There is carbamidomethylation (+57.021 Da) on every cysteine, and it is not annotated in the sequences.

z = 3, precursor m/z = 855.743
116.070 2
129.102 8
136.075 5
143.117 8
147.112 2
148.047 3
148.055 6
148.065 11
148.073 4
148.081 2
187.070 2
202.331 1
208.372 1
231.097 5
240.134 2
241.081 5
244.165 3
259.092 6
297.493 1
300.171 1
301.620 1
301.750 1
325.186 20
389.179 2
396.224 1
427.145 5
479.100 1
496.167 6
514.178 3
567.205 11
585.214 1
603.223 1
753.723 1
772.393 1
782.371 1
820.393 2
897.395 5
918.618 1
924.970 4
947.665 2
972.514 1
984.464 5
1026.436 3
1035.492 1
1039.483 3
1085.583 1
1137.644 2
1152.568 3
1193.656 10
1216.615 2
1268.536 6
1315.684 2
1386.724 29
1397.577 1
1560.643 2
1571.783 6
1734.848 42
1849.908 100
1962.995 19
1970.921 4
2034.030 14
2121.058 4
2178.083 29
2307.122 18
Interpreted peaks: 116.070 (y(1) +P), 820.393 (y(7)), 1849.908 (y(15)), 1962.995 (y(16) +I), 2034.030 (y(17) +A), 2121.058 (y(18) +S), 2178.083 (y(19) +G), 2307.122 (y(20) +E), 259.092 (b(2) +EE), 603.223 (b(6)), 1734.848 (y(14)-H2O), 241.081 (b(2)-H2O), 427.145 (b(4)-H2O), 514.178 (b(5)-H2O), 585.214 (b(6)-H2O), 231.097 (a(2)), 187.070 (internal EG), 136.075 (Imm-Y)
Candidates:
  EEEGSAIPIQEDYRKPEPAFYP [0.90]
Monoisotopic mass: 2564.2071 Da
Backbone bonds with an ion: 8 of 21
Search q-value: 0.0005
From protein: CD27 antigen (Cd27, P41272)
Residues whose order the peaks leave open: P8-K15, P16-Y21

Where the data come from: Source species: Mus musculus. Sample details: material: CD4+ effector T cells; extract: Strep-Tactin affinity purification of PD-1 complexes. Enzymatic digestion was performed using trypsin. Analysis was carried out on Orbitrap Fusion Lumos. Peaks come from MaxQuant's processed lists, in which most multiply charged fragments are given as 1+.